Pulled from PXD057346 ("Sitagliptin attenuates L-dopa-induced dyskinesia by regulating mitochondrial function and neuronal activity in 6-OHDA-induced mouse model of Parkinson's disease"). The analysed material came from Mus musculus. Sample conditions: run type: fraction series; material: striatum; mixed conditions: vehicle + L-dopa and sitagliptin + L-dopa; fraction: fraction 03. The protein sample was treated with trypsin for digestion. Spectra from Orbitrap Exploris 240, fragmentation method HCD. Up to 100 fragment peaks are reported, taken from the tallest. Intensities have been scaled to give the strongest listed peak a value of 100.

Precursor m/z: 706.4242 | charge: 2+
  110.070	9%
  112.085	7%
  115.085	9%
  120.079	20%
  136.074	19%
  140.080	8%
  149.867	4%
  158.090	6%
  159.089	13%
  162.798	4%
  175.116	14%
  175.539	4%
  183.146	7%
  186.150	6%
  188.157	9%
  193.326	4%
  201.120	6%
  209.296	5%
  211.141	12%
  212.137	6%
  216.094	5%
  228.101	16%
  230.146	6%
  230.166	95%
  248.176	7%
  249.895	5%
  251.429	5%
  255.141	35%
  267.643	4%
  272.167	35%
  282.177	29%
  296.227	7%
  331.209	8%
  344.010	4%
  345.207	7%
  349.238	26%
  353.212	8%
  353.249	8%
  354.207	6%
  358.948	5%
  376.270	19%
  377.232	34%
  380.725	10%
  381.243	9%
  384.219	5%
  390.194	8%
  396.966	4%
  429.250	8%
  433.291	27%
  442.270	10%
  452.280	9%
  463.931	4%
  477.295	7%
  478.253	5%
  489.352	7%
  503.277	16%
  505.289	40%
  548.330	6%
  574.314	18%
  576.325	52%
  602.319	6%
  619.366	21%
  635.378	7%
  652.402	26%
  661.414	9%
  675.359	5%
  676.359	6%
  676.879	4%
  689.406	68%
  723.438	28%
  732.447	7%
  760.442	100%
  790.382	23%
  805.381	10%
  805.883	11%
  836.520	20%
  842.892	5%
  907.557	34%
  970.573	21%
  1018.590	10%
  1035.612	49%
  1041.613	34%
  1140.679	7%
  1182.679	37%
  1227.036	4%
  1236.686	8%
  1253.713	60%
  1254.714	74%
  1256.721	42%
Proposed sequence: [+229.1629]-FQAIAPLAVPR (confidence 99%)
Modified residues: a TMT 6/10/11-plex tag on the N-terminus | Formula: C64[13C]4H111N16[15N]O15 | Theoretical neutral mass: 1410.8550 Da | Cleavages seen: 9 of 10 | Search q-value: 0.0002 | From protein: Membrane-associated phosphatidylinositol transfer protein 1 (Pitpnm1, O35954) | Position in protein: 747-757 | Precursor neutral mass: 1410.834 Da
Assignments: {"immonium R-NH3": 112.085, "immonium F": 120.079, "y1-NH3": 158.090, "y1": 175.116, "int. PL-CO": 183.146, "int. PL": 211.141, "cleaved tag": 230.166, "y2-NH3": 255.141, "y2": 272.167, "int. IAP": 282.177, "a1": 349.238, "int. AIAP": 353.212, "y3-NH3": 354.207, "b1": 377.232, "int. PLAV": 381.243, "int. QAIA": 384.219, "y4": 442.270, "a2": 477.295, "b2": 505.289, "a3": 548.330, "b3": 576.325, "y6-NH3": 635.378, "y6": 652.402, "a4": 661.414, "b4": 689.406, "y7": 723.438, "a5": 732.447, "b5": 760.442, "y8": 836.520, "y9": 907.557, "b7": 970.573, "y10-NH3": 1018.590, "y10": 1035.612, "b8": 1041.613, "b9": 1140.679}